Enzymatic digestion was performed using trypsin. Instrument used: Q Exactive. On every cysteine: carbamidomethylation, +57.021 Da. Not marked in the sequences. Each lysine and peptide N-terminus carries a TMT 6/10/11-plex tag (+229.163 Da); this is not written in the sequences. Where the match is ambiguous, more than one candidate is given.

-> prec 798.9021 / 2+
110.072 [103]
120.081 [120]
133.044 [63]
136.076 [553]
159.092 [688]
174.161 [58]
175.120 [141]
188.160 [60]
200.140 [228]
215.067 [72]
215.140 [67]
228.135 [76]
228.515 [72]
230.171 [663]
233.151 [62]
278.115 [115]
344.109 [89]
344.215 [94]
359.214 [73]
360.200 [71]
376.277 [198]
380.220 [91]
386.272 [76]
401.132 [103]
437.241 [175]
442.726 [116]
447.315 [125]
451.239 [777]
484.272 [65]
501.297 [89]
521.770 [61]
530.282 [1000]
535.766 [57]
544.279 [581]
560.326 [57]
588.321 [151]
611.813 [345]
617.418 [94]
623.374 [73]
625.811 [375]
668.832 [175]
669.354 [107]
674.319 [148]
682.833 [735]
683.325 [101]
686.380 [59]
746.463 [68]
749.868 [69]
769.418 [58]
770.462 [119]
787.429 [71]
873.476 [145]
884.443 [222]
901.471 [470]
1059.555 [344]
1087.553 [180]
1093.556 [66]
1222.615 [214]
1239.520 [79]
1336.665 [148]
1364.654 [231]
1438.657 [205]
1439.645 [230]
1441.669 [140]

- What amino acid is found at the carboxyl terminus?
  Threonine, T.

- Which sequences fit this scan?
  RDGQTNWYNIT [secure]

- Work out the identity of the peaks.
  136.08 Y immonium, 159.09 W immonium, 200.14 NI-CO internal, 215.14 y2-H2O, 228.14 NI internal, 230.17 whole tag, 233.15 y2, 278.12 YN internal, 386.27 b1, 442.73 b6-NH3(2+), 451.24 b6(2+), 484.27 b2-NH3, 501.30 b2, 535.77 b7-NH3(2+), 544.28 b7(2+), 625.81 b8(2+), 669.35 b4-NH3, 674.32 b9-NH3(2+), 682.83 b9(2+), 686.38 b4, 769.42 b5-H2O, 787.43 b5, 873.48 a6, 884.44 b6-NH3, 901.47 b6, 1059.56 a7, 1087.55 b7, 1336.67 a9, 1364.65 b9

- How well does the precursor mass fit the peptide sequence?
  We calculate m/z 798.9020, so the error is +0.1 ppm.

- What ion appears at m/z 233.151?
  Ion: y2. m/z: 233.151. Corresponds to the last 2 residues (IT), charge 1+.

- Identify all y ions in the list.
  y2.